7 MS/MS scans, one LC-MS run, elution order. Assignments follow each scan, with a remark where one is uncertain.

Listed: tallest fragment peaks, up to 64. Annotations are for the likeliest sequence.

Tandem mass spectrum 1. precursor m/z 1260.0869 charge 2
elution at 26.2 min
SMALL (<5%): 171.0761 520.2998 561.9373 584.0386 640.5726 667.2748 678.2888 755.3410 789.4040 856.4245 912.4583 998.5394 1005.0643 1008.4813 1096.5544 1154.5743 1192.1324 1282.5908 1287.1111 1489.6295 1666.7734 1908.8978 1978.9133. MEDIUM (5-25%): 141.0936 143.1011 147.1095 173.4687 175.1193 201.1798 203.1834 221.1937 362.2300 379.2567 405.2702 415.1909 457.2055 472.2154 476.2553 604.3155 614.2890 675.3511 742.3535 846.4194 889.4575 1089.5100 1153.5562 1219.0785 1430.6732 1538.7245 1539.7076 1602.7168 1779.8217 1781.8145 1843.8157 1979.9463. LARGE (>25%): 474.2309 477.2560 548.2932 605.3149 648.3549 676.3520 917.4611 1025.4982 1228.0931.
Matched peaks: 175.12 = y1, 474.23 = y4, 678.29 = y6, 1089.51 = y10, 1602.72 = y16, 1843.82 = y19, 362.23 = b1, 477.26 = b2, 548.29 = b3, 605.31 = b4, 676.35 = b5, 789.40 = b6, 846.42 = b7, 917.46 = b8, 1430.67 = b14, 457.21 = y4-NH3, 614.29 = y6-CH4SO, 1025.50 = y10-CH4SO, 1153.56 = y12-CH4SO, 1666.77 = y18-CH4SO, 1779.82 = y19-CH4SO, 1978.91 = y22-CH4SO, 520.30 = a3, 648.35 = a5, 1228.09 = parent-CH4SO++, 171.08 = int P(+15.99)G
Candidate: (+304.21)-GDAGAP(+15.99)GAP(+15.99)GSQGAP(+15.99)GLQGM(+15.99)P(+15.99)GER
Assignment confidence: 0.75

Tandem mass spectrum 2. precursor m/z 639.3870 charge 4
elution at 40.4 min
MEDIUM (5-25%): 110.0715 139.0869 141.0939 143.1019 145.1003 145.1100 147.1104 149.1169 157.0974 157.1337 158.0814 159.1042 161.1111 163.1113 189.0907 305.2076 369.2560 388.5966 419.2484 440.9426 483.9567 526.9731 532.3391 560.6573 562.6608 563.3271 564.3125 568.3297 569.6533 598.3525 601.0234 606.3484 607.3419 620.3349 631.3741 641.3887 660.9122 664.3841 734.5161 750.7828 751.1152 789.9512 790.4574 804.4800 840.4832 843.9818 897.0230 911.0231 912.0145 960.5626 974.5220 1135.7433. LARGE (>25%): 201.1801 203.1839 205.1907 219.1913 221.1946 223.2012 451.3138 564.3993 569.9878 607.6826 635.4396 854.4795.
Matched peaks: 451.31 = y1, 564.40 = y2, 635.44 = y3, 734.52 = y4, 369.26 = b1++, 660.91 = b3++, 440.94 = b3+++, 483.96 = b4+++, 789.95 = b5++, 526.97 = b5+++, 854.48 = b6++, 569.99 = b6+++, 911.02 = b7++, 607.68 = b7+++, 960.56 = b8++, 664.38 = b9+++, 305.21 = cleaved tag, 790.46 = b5++ 13C
Candidate: (+304.21)-K(+304.21)K(+304.21)EEEELVALK(+304.21) with a sodium ion in place of a proton (+21.982 Da) (unlocalised)
Assignment confidence: 0.90

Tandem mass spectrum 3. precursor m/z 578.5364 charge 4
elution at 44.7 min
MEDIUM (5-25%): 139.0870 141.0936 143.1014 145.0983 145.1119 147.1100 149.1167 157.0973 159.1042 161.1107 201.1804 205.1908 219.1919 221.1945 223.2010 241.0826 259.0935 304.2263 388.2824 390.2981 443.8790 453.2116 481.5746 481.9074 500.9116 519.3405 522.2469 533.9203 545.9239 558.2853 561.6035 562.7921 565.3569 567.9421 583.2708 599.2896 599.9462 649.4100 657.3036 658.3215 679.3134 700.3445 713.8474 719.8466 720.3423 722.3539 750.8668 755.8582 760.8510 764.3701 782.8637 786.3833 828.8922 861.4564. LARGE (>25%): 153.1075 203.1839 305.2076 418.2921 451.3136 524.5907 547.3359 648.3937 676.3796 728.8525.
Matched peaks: 451.31 = y1, 565.36 = y2, 782.86 = y12++, 418.29 = b1, 547.34 = b2, 676.38 = b3, 861.46 = b6, 750.87 = y12-CH4SO++, 390.30 = a1, 519.34 = a2, 648.39 = a3
Candidate: (+304.21)-LEEAGGATSAQIEM(+15.99)NK(+304.21) + a calcium ion in place of two protons (+37.947 Da) (site open)
Assignment confidence: 0.40

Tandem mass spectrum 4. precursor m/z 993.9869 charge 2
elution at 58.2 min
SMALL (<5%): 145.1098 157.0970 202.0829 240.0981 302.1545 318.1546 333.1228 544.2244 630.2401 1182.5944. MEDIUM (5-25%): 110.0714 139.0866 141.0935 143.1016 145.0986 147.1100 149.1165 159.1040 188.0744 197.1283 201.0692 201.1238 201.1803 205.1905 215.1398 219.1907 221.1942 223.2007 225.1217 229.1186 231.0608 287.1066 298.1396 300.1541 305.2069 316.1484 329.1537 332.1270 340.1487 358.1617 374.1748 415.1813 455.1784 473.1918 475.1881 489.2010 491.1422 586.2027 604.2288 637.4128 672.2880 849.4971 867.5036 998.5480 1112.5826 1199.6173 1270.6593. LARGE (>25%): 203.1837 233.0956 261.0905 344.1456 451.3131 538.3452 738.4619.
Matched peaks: 451.31 = y1, 538.35 = y2, 637.41 = y3, 738.46 = y4, 867.50 = y5, 998.55 = y6, 1112.58 = y7, 1199.62 = y8, 1270.66 = y9, 261.09 = b2, 374.17 = b3, 489.20 = b4, 604.23 = b5, 849.50 = y5-H2O, 1182.59 = y8-NH3, 586.20 = b5-H2O, 233.10 = a2, 201.12 = int TV, 202.08 = int SN, 229.12 = int ID, 231.06 = int DD, 300.15 = int DLA, 333.12 = int SNM, 340.15 = int EID-H2O, 344.15 = int IDD, 358.16 = int EID, 415.18 = int DDLA
Candidate: MEIDDLASNMETVSK(+304.21)
Assignment confidence: 0.99

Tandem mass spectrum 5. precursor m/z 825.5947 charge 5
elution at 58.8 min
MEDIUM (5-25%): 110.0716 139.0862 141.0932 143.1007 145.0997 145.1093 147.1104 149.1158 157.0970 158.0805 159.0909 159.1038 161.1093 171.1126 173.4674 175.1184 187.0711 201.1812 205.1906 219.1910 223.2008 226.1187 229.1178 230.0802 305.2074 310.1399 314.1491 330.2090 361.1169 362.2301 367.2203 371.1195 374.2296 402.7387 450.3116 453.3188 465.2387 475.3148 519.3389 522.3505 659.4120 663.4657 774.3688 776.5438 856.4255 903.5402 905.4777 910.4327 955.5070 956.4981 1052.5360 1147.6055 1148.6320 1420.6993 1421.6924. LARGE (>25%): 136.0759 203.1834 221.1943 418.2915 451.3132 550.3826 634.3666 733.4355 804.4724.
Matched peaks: 451.31 = y1, 550.38 = y2, 663.47 = y3, 776.54 = y4, 418.29 = b1, 519.34 = b2, 634.37 = b3, 733.44 = b4, 804.47 = b5, 903.54 = b6, 1147.61 = b8, 1420.70 = b11, 171.11 = int VA, 187.07 = int GE, 229.12 = int VE, 361.12 = int C(+57.02)EA, 110.07 = imm H, 136.08 = imm Y, 1421.69 = b11 13C
Candidate: (+304.21)-LTDVAVEDSGEYM(+15.99)C(+57.02)EAQNEAGSDHC(+57.02)GSILIVK(+304.21) as its M+2 isotope
Assignment confidence: 0.55
Competing matches: (+304.21)-LTDVAVEDSGEYM(+15.99)C(+57.02)EAQN(+0.98)EAGSDHC(+57.02)GSILIVK(+304.21) as its M+1 isotope 0.20; (+304.21)-LTDVAVEDSGEYMC(+57.02)EAQNEAGSDH(+15.99)C(+57.02)GSILIVK(+304.21) as its M+2 isotope 0.05

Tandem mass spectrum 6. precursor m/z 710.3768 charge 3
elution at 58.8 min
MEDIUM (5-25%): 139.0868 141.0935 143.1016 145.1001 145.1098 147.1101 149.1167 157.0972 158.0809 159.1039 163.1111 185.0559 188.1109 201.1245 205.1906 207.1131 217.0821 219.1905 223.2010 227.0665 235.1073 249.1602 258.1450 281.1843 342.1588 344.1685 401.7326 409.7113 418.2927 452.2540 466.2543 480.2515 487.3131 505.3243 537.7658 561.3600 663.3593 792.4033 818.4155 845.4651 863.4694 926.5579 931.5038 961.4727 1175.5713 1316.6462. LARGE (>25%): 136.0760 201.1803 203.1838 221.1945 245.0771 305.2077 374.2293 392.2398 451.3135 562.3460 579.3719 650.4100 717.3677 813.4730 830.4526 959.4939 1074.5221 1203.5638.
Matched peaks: 451.31 = y1, 579.37 = y2, 650.41 = y3, 813.47 = y4, 926.56 = y5, 392.24 = b1, 505.32 = b2, 717.37 = b4, 830.45 = b5, 959.49 = b6, 1074.52 = b7, 1203.56 = b8, 1316.65 = b9, 561.36 = y2-H2O, 562.35 = y2-NH3, 487.31 = b2-H2O, 931.50 = a6, 1175.57 = a8, 207.11 = int YA-CO, 217.08 = int ED-CO, 227.07 = int ED-H2O, 235.11 = int YA, 245.08 = int ED, 136.08 = imm Y
Candidate: (+304.21)-SID(-18.01)DLEDELYAQK(+304.21)
Assignment confidence: 0.45
Competing matches: (+304.21)-SIDD(-18.01)LEDELYAQK(+304.21) 0.45
The fragments leave the site open.

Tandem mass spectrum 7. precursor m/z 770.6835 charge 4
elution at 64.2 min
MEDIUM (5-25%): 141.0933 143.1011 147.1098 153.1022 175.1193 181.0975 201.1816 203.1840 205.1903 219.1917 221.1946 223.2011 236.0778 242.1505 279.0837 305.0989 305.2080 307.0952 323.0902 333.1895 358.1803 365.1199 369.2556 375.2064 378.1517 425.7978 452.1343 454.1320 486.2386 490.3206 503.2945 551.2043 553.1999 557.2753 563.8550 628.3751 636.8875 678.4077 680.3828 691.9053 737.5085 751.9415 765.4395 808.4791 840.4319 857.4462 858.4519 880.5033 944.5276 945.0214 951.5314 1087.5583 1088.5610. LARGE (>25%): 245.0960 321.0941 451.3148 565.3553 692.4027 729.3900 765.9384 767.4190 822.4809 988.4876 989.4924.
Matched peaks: 451.31 = y1, 565.36 = y2, 680.38 = y3, 767.42 = y4, 880.50 = y5, 951.53 = y6, 737.51 = b1, 369.26 = b1++, 425.80 = b2++, 490.32 = b3++, 563.86 = b4++, 628.38 = b5++, 692.40 = b6++, 765.94 = b7++, 822.48 = b8++, 944.53 = b10++, 375.21 = y4-H2O++, 242.15 = int LQ, 245.10 = int PM(+15.99), 358.18 = int LPM(+15.99), 486.24 = int PM(+15.99)LQ, 557.28 = int PM(+15.99)LQA, 305.21 = cleaved tag, 945.02 = b10++ 13C
Candidate: (+304.21)-K(+304.21)IEFEQFLPM(+15.99)LQAISN(+0.98)NK(+304.21)
Assignment confidence: 0.75
Competing matches: (+304.21)-K(+304.21)IEFEQFLP(+15.99)MLQAISN(+0.98)NK(+304.21) 0.20
The fragments leave the site open.

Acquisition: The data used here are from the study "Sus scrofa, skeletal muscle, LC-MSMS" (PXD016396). Taxon: Sus scrofa domesticus. Sample details: run type: fraction series; strain: Duroc x Landrace x Large White crossbred; material: longissimus dorsi skeletal muscle; multiplexed diets: control (1.31% lysine), lysine deficiency (0.83% lysine), lysine rescue, pooled reference; fraction: 8. Protein digestion was performed with trypsin. Measured on Orbitrap Fusion (HCD).